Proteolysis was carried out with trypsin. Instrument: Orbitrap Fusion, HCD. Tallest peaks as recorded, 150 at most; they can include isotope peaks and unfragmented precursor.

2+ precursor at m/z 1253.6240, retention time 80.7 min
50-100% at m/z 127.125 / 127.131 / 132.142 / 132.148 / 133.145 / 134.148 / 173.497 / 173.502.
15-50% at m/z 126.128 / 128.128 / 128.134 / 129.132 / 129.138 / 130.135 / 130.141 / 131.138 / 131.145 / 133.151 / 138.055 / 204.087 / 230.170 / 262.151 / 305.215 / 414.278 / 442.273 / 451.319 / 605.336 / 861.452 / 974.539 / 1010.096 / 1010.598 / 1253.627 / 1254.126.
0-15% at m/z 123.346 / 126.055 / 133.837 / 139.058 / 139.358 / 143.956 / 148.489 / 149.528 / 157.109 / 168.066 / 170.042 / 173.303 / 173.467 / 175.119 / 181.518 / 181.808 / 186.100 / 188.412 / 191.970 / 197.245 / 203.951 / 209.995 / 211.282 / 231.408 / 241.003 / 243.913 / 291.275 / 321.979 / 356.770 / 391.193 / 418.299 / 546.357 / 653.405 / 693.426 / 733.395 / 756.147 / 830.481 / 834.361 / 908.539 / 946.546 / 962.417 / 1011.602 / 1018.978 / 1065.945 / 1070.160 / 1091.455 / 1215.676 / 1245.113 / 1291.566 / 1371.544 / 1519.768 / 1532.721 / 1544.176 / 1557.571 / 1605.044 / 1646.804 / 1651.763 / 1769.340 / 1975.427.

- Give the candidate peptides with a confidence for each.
  1) [TMTpro]-HYQQLLQSLEQGEQEESR	99%

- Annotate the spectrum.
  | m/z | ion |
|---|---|
| 126.128 | reporter ion |
| 127.125 | reporter ion |
| 127.131 | reporter ion |
| 128.128 | reporter ion |
| 128.134 | reporter ion |
| 129.132 | reporter ion |
| 129.138 | reporter ion |
| 130.135 | reporter ion |
| 130.141 | reporter ion |
| 131.138 | reporter ion |
| 131.145 | reporter ion |
| 132.142 | reporter ion |
| 132.148 | reporter ion |
| 133.145 | reporter ion |
| 133.151 | reporter ion |
| 134.148 | reporter ion |
| 157.109 | y1-H2O |
| 175.119 | y1 |
| 262.151 | y2 |
| 305.215 | whole tag |
| 391.193 | y3 |
| 414.278 | a1 |
| 442.273 | b1 |
| 605.336 | b2 |
| 733.395 | b3 |
| 834.361 | y7 |
| 861.452 | b4 |
| 946.546 | a5 |
| 962.417 | y8 |
| 974.539 | b5 |
| 1091.455 | y9 |
| 1215.676 | b7 |
| 1245.113 | p-NH3++ |
| 1253.627 | p++ |
| 1254.126 | p++ isotope |
| 1291.566 | y11 |
| 1532.721 | y13 |